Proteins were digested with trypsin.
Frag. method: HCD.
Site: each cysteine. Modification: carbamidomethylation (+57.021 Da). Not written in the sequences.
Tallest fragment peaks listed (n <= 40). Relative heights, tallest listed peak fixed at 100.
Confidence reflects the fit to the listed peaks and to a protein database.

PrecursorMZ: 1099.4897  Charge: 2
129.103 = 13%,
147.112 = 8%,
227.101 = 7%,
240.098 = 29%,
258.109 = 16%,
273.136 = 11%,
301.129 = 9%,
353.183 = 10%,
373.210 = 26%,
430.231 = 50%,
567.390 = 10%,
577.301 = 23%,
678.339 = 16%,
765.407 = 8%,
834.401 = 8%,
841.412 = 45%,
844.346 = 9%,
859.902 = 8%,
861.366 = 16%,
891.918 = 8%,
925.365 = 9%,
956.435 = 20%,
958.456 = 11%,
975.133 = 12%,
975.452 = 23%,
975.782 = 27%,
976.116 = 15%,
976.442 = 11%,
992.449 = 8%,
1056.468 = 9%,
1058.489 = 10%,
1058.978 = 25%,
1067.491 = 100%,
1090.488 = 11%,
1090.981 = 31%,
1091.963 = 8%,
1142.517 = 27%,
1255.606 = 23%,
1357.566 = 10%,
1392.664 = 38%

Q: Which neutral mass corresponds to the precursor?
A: 2196.965 Da. Working: subtract the proton mass 1.00728 from the m/z, then multiply by 2.

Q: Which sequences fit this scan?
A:
* NWDDM(ox)KHLWDYTFGPEK (confidence 0.99)

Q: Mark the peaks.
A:
147.112 y1
373.210 y3
430.231 y4
577.301 y5
678.339 y6
841.412 y7
956.435 y8
1142.517 y9
1255.606 y10
1392.664 y11
834.401 y13²⁺
891.918 y14²⁺
301.129 b2
1056.468 b8
1357.566 b10
129.103 y1-H2O
925.365 b7-H2O
273.136 a2
1067.491 precursor-CH4SO²⁺
1090.488 precursor-H2O²⁺
1090.981 precursor-NH3²⁺
227.101 internal PE